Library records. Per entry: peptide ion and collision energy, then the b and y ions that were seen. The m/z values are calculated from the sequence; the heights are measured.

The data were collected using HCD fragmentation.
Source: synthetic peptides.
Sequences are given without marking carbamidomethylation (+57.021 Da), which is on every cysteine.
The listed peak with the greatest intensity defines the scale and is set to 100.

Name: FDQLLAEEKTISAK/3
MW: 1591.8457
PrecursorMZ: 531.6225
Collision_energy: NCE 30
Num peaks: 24
147.113 10 y1
218.150 6 y2
263.103 33 b2
305.182 13 y3
324.208 1 y6^2
388.729 7 y7^2
391.161 18 b3
418.266 4 y4
453.251 7 y8^2
488.769 44 y9^2
504.245 5 b4
519.314 12 y5
545.311 67 y10^2
601.853 58 y11^2
617.329 2 b5
647.409 9 y6
665.882 51 y12^2
688.366 2 b6
723.396 100 y13^2
776.451 15 y7
905.494 21 y8
976.531 39 y9
1089.615 22 y10
1202.699 5 y11

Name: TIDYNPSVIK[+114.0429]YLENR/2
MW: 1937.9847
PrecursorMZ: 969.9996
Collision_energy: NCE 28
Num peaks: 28
175.119 2 y1
215.139 10 b2
289.162 9 y2
330.166 29 b3
418.204 8 y3
493.229 8 b4
531.289 9 y4
607.272 12 b5
618.341 1 y9^2
666.867 29 y10^2
694.352 19 y5
704.325 2 b6
723.889 8 y11^2
791.357 1 b7
805.420 5 y12^2
862.934 11 y13^2
890.425 3 b8
919.476 1 y14^2
936.490 20 y6
1003.509 2 b9
1049.574 29 y7
1148.642 9 y8
1235.674 10 y9
1245.647 3 b10
1332.727 100 y10
1446.770 20 y11
1609.833 3 y12
1724.860 4 y13

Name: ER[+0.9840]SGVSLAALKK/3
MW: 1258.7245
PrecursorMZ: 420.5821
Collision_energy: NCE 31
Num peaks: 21
147.113 14 y1
230.168 6 y4^2
265.687 13 y5^2
275.208 30 y2
287.135 7 b2
322.229 6 y6^2
365.745 32 y7^2
374.167 3 b3
388.292 21 y3
415.279 17 y8^2
431.188 3 b4
443.790 24 y9^2
459.329 50 y4
487.306 35 y10^2
530.257 5 b5
530.366 100 y5
617.289 4 b6
643.450 25 y6
730.482 69 y7
829.551 4 y8
886.572 2 y9

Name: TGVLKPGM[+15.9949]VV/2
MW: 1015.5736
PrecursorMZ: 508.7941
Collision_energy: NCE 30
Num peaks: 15
118.086 34 y1
159.076 59 b2
217.155 33 y2
258.145 97 b3
371.229 26 b4
400.720 27 b8^2
429.760 6 y8^2
499.324 6 b5
518.264 86 y5
646.359 58 y6
759.443 100 y7
800.433 57 b8
858.512 18 y8
899.502 18 b9
915.533 18 y9

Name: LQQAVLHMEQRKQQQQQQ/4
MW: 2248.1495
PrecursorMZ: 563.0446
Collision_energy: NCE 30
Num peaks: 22
147.076 100 y1
242.150 71 b2
275.135 10 y2
370.208 10 b3
403.194 3 y3
441.246 3 b4
532.927 5 y12^3
536.286 4 y8^2
540.314 3 b5
600.316 6 y9^2
603.644 3 y14^3
616.328 12 b15^3
627.323 16 y15^3
670.010 18 y16^3
712.696 6 y17^3
730.357 20 y11^2
798.887 20 y12^2
855.429 14 y13^2
904.963 12 y14^2
915.464 6 y7
940.481 11 y15^2
988.018 5 b16^2

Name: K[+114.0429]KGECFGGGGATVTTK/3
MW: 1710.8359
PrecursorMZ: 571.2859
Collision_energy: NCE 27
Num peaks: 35
147.113 4 y1
248.160 6 y2
310.684 2 y6^2
339.195 1 y7^2
349.208 19 y3
359.171 15 b5^2
367.706 6 y8^2
371.240 5 b2
396.217 6 y9^2
424.727 6 y10^2
428.262 2 b3
432.705 25 b6^2
448.277 9 y4
461.216 27 b7^2
489.727 16 b8^2
498.261 10 y11^2
518.237 9 b9^2
546.748 6 b10^2
549.324 26 y5
557.304 10 b4
578.277 4 y12^2
582.267 3 b11^2
620.361 15 y6
632.791 3 b12^2
677.383 30 y7
682.325 2 b13^2
717.335 33 b5
732.849 2 b14^2
734.404 44 y8
791.426 74 y9
848.447 100 y10
864.403 24 b6
921.425 12 b7
978.446 5 b8
995.516 12 y11